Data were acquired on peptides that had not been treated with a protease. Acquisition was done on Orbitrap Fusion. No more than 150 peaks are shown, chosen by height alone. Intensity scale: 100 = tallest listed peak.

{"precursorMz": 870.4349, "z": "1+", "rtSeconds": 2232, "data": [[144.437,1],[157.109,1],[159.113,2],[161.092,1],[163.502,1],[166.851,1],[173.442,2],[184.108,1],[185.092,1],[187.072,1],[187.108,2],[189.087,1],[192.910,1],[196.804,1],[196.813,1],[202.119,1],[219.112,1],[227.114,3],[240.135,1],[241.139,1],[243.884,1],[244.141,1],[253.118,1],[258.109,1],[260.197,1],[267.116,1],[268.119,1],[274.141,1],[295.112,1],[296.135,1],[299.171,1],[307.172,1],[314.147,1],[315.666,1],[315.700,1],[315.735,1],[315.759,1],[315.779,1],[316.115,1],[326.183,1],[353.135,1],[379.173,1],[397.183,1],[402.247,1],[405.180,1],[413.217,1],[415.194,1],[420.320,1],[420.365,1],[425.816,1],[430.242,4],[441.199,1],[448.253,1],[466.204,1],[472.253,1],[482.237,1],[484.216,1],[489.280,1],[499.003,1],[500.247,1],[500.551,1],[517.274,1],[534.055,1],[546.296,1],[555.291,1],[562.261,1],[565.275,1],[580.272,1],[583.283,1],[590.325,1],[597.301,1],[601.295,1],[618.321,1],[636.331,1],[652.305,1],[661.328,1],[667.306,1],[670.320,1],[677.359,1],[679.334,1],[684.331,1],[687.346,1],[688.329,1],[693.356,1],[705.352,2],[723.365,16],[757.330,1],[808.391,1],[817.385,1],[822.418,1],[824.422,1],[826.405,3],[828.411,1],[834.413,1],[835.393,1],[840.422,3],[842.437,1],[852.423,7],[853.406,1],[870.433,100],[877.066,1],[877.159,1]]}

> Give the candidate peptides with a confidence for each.
#1 SVSRSTSF, probability 99%

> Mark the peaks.
253.118 [y2], 441.199 [y4], 597.301 [y5], 684.331 [y6], 187.108 [b2], 274.141 [b3], 430.242 [b4], 517.274 [b5], 618.321 [b6], 705.352 [b7], 580.272 [y5-17], 667.306 [y6-17], 413.217 [b4-17], 500.247 [b5-17], 601.295 [b6-17], 687.346 [b7-18], 688.329 [b7-17], 159.113 [a2], 402.247 [a4], 489.280 [a5], 590.325 [a6], 677.359 [a7], 852.423 [precursor-18], 853.406 [precursor-17], 870.433 [precursor]

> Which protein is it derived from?
Keratin, type I cytoskeletal 18 (KRT18, P05783), residues 47 to 54.

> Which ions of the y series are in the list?
y2, y4, y5 and y6.